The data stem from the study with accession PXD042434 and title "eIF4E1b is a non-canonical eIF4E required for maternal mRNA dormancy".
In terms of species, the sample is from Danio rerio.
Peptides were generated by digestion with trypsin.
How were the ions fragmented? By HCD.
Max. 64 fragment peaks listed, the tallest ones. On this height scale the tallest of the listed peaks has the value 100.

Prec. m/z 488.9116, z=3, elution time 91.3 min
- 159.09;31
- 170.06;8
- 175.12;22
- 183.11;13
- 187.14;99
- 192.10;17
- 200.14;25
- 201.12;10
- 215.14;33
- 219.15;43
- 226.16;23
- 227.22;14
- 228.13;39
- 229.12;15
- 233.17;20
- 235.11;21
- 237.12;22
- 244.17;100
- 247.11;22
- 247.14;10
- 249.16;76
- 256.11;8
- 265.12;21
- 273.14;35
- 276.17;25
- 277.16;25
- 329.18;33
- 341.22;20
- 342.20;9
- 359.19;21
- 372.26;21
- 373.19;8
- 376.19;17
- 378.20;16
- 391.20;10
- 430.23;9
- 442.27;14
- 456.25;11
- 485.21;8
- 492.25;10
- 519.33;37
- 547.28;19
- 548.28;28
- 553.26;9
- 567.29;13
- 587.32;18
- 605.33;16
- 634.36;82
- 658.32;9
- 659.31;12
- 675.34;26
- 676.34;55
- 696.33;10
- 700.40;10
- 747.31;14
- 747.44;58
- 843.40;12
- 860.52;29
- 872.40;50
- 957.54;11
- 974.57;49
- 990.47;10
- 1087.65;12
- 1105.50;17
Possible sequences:
* VFLDFFEHAPDK: 85%
Matched intensity: 10%
Species: Danio rerio
Neutral mass: 1463.713 Da
Order taken from the database: V1-F2, P10-K12
Peaks accounted for: 359.19 (y3); 430.23 (y4); 567.29 (y5); 696.33 (y6); 843.40 (y7); 990.47 (y8); 1105.50 (y9); 553.26 (y9^2); 247.14 (b2); 219.15 (a2)
Probable co-eluting peptide: IYTLNLLDFKPK, 3+, precursor 488.95. Ions: 244.17 (y2); 277.16 (b2); 372.26 (y3); 378.20 (b3); 519.33 (y4); 605.33 (b5); 634.36 (y5); 747.44 (y6); 860.52 (y7); 974.57 (y8); 1087.65 (y9)